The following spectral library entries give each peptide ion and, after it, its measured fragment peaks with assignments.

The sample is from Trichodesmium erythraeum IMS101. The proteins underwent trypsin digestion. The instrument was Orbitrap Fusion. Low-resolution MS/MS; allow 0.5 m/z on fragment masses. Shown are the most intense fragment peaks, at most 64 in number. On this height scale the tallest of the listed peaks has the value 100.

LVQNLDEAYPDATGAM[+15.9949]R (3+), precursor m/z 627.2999
136.04 : 75.6% <immonium Y>; 157.15 : 7.0% <y1-H2O>; 185.10 : 16.2% <a2>; 186.09 : 7.9%; 213.15 : 24.3% <b2>; 243.13 : 9.0%; 284.06 : 10.7%; 329.16 : 7.8%; 339.16 : 9.3%; 341.13 : 7.7% <b3>
385.23 : 7.1%; 385.72 : 9.1%; 386.21 : 11.0%; 409.11 : 7.7%; 417.65 : 46.2% <y8++>; 418.17 : 19.5%; 450.21 : 15.7% <y4>; 454.18 : 11.1%; 455.21 : 15.5% <b4>; 470.23 : 7.8%
471.29 : 8.1%; 487.23 : 8.2%; 500.17 : 7.1%; 524.25 : 7.4%; 525.25 : 7.0%; 548.18 : 8.0%; 551.24 : 23.6% <y5>; 553.28 : 7.7%; 558.27 : 49.2%; 559.28 : 13.5%
560.32 : 7.2%; 564.20 : 7.7%; 568.26 : 13.3% <b5>; 572.21 : 7.0% <b10++>; 580.85 : 30.9%; 583.22 : 8.3%; 593.24 : 8.3%; 604.16 : 7.7% <y6-H2O>; 622.33 : 34.9% <y6>; 632.18 : 7.2%
653.36 : 7.8%; 654.19 : 10.2%; 656.26 : 7.2%; 673.30 : 32.6%; 674.32 : 18.1%; 683.35 : 9.2% <b6>; 737.27 : 30.5% <y7>; 738.32 : 10.5% <y7 iso1>; 743.35 : 8.2%; 752.35 : 12.4%
753.08 : 8.9%; 753.39 : 7.0%; 770.37 : 100.0% <y14++>; 770.78 : 7.4%; 771.36 : 39.3%; 778.44 : 7.6%; 804.30 : 7.4%; 812.33 : 8.1% <b7>; 817.34 : 7.1% <y8-NH3>; 824.42 : 7.0%
834.33 : 61.5% <y8 or y15++>; 835.35 : 21.0%; 838.38 : 7.0%; 999.47 : 7.3%
Match probability: 99%

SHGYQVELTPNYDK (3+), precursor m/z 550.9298
129.18 : 27.1% <y1-H2O>; 136.01 : 39.6% <immonium Y>; 147.10 : 29.2% <y1>; 169.05 : 28.3%; 175.11 : 24.8%; 183.19 : 31.8%; 226.16 : 36.1%; 255.11 : 32.8%; 262.09 : 30.4% <y2>; 276.10 : 36.7%
278.04 : 25.0%; 282.16 : 37.2% <b3>; 286.17 : 51.3%; 341.12 : 36.5%; 355.16 : 26.5%; 373.17 : 27.7%; 391.14 : 31.2%; 395.07 : 46.4%; 412.12 : 24.4%; 425.15 : 39.4% <y3>
439.20 : 28.2%; 445.11 : 23.9% <b4>; 448.14 : 28.7%; 466.14 : 29.6%; 467.13 : 36.1%; 490.20 : 30.1% <y8++>; 511.18 : 25.9%; 515.79 : 26.6%; 516.20 : 48.6%; 520.29 : 25.7%
539.13 : 28.5% <y4>; 546.16 : 24.7%; 553.25 : 57.3%; 554.15 : 32.5%; 559.24 : 28.8%; 571.18 : 42.5%; 573.26 : 45.5% <b5>; 574.19 : 28.1%; 577.33 : 24.0%; 580.25 : 26.7%
596.72 : 35.3%; 598.18 : 25.1%; 623.31 : 50.8%; 624.27 : 36.9%; 636.27 : 64.0% <y5>; 658.32 : 25.1%; 659.27 : 37.3%; 666.28 : 36.2%; 672.30 : 35.9% <b6>; 685.40 : 100.0% <y11++>
686.40 : 24.0%; 722.31 : 29.3%; 726.41 : 86.0%; 726.81 : 26.2%; 727.39 : 41.5%; 752.37 : 28.0%; 777.24 : 26.2%; 794.36 : 27.2%; 795.35 : 26.0%; 801.29 : 28.1% <b7>
828.48 : 35.0%; 892.38 : 37.7%; 893.42 : 56.7%; 894.40 : 38.1%
Match probability: 99%

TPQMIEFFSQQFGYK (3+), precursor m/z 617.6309
129.21 : 13.0%; 130.24 : 14.5%; 136.05 : 23.8% <immonium Y>; 137.01 : 12.4%; 137.45 : 19.1%; 138.00 : 14.0%; 147.15 : 19.8% <y1>; 199.21 : 33.1% <b2>; 216.13 : 11.7%; 226.11 : 26.5%
258.18 : 15.4%; 310.14 : 18.2% <y2>; 327.13 : 16.4% <b3>; 331.17 : 19.7%; 344.18 : 11.7%; 357.14 : 40.5%; 358.14 : 11.7%; 367.17 : 39.9% <y3>; 368.18 : 12.0% <y3 iso1>; 371.15 : 18.6%
402.21 : 29.1%; 440.20 : 10.8% <b4-H2O>; 444.24 : 24.8%; 458.18 : 44.7% <b4>; 459.23 : 10.8% <b4 iso1>; 470.29 : 28.7%; 471.26 : 10.7%; 496.20 : 10.9% <y4-H2O>; 514.27 : 61.3% <y4>; 515.27 : 20.7% <y4 iso1>
517.24 : 38.5%; 518.23 : 13.3%; 543.26 : 11.2% <a5>; 553.22 : 11.6% <b5-H2O>; 557.29 : 11.3%; 571.26 : 37.0% <b5>; 572.26 : 13.5% <b5 iso1>; 599.25 : 20.8%; 600.26 : 11.8%; 614.37 : 29.7%
624.24 : 22.9%; 625.29 : 36.3% <y5-NH3>; 630.33 : 15.8%; 642.28 : 30.1% <y5>; 643.32 : 13.9% <y5 iso1>; 682.29 : 14.0% <b6-H2O>; 700.33 : 59.3% <b6>; 701.32 : 21.6% <b6 iso1>; 753.30 : 31.6% <y6-NH3>; 754.34 : 17.3% <y6-NH3 iso1>
759.39 : 11.0%; 770.36 : 25.4% <y6>; 814.52 : 14.3%; 829.33 : 22.3% <b7-H2O>; 840.36 : 20.5% <y7-NH3>; 847.33 : 21.1% <b7>; 848.37 : 14.1% <b7 iso1>; 857.36 : 100.0% <y7>; 858.45 : 33.2% <y7 iso1>; 874.40 : 34.5%
875.43 : 16.1%; 987.49 : 14.4%; 1004.44 : 23.4% <y8>; 1153.64 : 13.7%
Match probability: 99%

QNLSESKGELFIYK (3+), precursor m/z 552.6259
129.17 : 76.8% <y1-H2O>; 130.15 : 39.1%; 136.03 : 53.5% <immonium Y>; 147.11 : 48.7% <y1>; 198.10 : 38.6%; 199.14 : 20.0%; 201.09 : 60.0%; 216.13 : 24.8%; 225.08 : 24.5% <b2-H2O>; 226.12 : 35.4% <b2-NH3>
261.08 : 25.3%; 294.11 : 27.5%; 300.18 : 20.3%; 310.17 : 64.6% <y2>; 311.17 : 19.4%; 338.14 : 23.4% <b3-H2O>; 339.17 : 21.6%; 391.18 : 19.4%; 402.11 : 19.0%; 423.28 : 40.9% <y3>
424.25 : 22.4%; 425.23 : 22.8% <b4-H2O>; 426.18 : 16.1%; 447.19 : 40.1%; 452.22 : 15.6%; 457.27 : 17.9%; 486.25 : 18.2%; 499.75 : 16.7% <y8++>; 514.28 : 16.2%; 515.26 : 16.2%
537.18 : 33.2%; 540.91 : 18.2%; 542.77 : 18.1%; 543.29 : 30.0% <y9++>; 546.89 : 33.7% <p-H2O+++>; 555.25 : 19.4% <b5-NH3>; 570.32 : 29.1% <y4>; 571.33 : 30.4%; 577.24 : 16.4%; 594.30 : 26.4%
594.86 : 20.9%; 595.30 : 15.7%; 598.35 : 20.5% <y10-H2O++>; 598.75 : 21.1%; 602.19 : 16.2%; 605.22 : 25.7%; 607.31 : 26.7% <y10++>; 618.34 : 22.4%; 623.85 : 15.6%; 650.81 : 43.1%
651.33 : 54.2% <y11++>; 671.31 : 58.6%; 672.33 : 29.9%; 683.32 : 23.2% <y5>; 707.86 : 16.8% <y12++>; 714.40 : 21.5%; 731.36 : 20.1%; 775.35 : 16.9%; 812.38 : 16.8% <y6>; 869.47 : 100.0% <y7>
870.45 : 51.6% <y7 iso1>; 939.42 : 16.9%; 991.47 : 19.2%; 1084.57 : 17.8% <y9>
Match probability: 99%

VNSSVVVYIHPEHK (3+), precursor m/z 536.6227
136.10 : 40.6% <immonium Y>; 159.12 : 14.3%; 169.12 : 18.9%; 171.16 : 25.5%; 173.16 : 50.3%; 175.10 : 17.7%; 197.11 : 20.1% <b2-NH3>; 199.09 : 21.2%; 200.14 : 50.8%; 201.15 : 37.9%
202.13 : 20.3%; 214.15 : 27.4% <b2>; 221.12 : 17.0%; 256.16 : 32.3%; 266.16 : 16.3% <y2-H2O>; 271.12 : 19.5%; 274.14 : 34.5%; 281.06 : 45.8%; 284.17 : 29.9% <y2>; 286.13 : 14.3%
298.68 : 20.4%; 299.07 : 33.6%; 300.00 : 25.2%; 325.17 : 20.8%; 346.11 : 15.2%; 353.12 : 23.8%; 364.16 : 17.8%; 370.15 : 14.2% <b4-H2O>; 371.16 : 24.7% <b4-NH3>; 373.17 : 17.7%
415.07 : 41.3%; 416.06 : 22.1%; 423.21 : 24.7%; 424.19 : 15.8%; 492.28 : 24.5% <y4-H2O>; 510.25 : 100.0% <y4>; 511.26 : 42.8% <y4 iso1>; 587.30 : 19.2%; 587.85 : 15.3%; 611.27 : 14.3%
613.29 : 15.5%; 629.29 : 22.1% <y5-H2O>; 630.23 : 19.8%; 647.33 : 34.6% <y5>; 648.28 : 23.7%; 711.33 : 14.1%; 748.38 : 14.8%; 760.32 : 21.4% <y6>; 761.41 : 18.5%; 773.43 : 43.3%
774.40 : 23.7%; 797.41 : 16.1%; 810.37 : 14.8%; 845.41 : 75.9%; 846.48 : 33.8%; 872.44 : 47.8%; 873.49 : 23.0%; 923.46 : 48.8% <y7>; 924.40 : 39.5%; 1022.50 : 42.3% <y8>
1023.50 : 36.0%; 1024.56 : 20.8%; 1121.60 : 24.8% <y9>; 1122.54 : 18.7% <y9 iso1>
Match probability: 99%